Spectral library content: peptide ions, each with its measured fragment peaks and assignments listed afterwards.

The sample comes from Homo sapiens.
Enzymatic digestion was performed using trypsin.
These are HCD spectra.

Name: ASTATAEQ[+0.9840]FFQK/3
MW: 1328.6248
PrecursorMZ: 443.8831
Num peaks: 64
120.0813 50 imm(F)
129.1027 5 y1-H2O
130.0503 9
130.0866 6 y1-NH3
131.0820 9 a2
145.0977 7 int. TA-CO
147.1133 12 y1
159.0769 9 b2
167.0557 6
173.0925 13 int. TA
181.0977 4
199.1083 7
201.0877 8 int. AE
207.6031 4
224.1034 5
226.1189 4
241.0825 8
242.1132 10 b3-H2O
243.1209 6
256.1296 4
257.1607 8 y2-H2O
258.1447 14 y2-NH3
267.1494 4 int. FF-CO
275.1716 15 y2
276.1345 8 int. FQ
285.1579 17 y4++
295.1446 4 int. FF
313.1514 9 b4-H2O
328.1646 5
331.1617 4 b4
341.0177 7
343.1620 6
359.0291 100
378.1781 9
387.2050 5
396.1883 21
414.1992 17 y6++
422.2412 41 y3
423.1997 4
429.0896 45
432.2086 8 b5
449.2141 6
456.2103 4
467.2257 18
485.2368 14 b6-H2O
503.2487 5 b6
541.3470 14
569.3104 57 y4
596.2682 9
614.2803 5 b7-H2O
680.3443 12
681.3394 5
688.4174 11
698.3524 45 y5
725.3129 6
743.3203 4 b8-H2O
761.3374 4 b8
789.4650 6
791.3742 6
809.3840 10 y6-H2O
810.3727 6 y6-NH3
827.3937 19 y6
898.4337 8 y7
999.4781 7 y8
Certainty: 0.99